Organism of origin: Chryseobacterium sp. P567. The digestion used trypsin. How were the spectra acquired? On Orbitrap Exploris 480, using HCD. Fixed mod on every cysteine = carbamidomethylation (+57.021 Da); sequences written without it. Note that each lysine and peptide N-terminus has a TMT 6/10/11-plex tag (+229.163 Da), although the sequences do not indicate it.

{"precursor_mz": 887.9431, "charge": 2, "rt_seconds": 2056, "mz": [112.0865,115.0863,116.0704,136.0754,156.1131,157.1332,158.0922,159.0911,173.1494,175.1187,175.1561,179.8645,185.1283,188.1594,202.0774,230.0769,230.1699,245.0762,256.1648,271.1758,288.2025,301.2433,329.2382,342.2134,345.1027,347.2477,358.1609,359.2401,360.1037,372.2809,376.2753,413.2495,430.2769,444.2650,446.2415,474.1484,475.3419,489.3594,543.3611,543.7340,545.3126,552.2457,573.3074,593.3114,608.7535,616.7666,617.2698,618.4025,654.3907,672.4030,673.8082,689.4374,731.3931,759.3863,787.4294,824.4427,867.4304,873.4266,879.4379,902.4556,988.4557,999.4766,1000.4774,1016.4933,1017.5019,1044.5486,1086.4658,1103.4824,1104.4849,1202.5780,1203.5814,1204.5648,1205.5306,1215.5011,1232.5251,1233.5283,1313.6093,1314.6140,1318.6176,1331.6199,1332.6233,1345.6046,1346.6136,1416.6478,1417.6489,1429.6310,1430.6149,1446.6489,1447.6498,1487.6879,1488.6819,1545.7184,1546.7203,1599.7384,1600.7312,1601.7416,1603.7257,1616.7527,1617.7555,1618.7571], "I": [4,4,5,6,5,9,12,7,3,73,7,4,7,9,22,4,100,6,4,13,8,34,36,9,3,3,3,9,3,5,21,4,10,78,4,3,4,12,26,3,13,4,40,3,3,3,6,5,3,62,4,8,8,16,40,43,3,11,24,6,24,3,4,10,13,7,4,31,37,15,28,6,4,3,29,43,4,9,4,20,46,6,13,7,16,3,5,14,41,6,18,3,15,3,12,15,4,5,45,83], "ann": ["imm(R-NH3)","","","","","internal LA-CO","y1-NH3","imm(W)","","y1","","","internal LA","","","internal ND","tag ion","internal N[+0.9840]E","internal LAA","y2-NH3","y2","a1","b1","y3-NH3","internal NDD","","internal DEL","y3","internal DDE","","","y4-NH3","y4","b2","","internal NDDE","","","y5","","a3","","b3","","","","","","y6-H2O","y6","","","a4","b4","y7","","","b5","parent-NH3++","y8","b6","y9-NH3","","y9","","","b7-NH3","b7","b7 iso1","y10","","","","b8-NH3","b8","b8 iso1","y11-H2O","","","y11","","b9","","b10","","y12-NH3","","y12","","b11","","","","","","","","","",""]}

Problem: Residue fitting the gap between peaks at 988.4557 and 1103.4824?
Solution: Spacing 115.0267 -> aspartate (D), residue mass 115.0269.

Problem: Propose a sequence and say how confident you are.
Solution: VN[+0.9840]EWNDDELAAIR
How sure: high, 99%

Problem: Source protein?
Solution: Small ribosomal subunit protein uS13 (rpsM, A0A0N0IVD8, Chryseobacterium indologenes), residues 45 to 57; it is shared, with other genes numbering 1.

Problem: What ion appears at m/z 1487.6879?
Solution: m/z 1487.6879, ion b11, the first 11 residues (VNEWNDDELAA), charge 1+.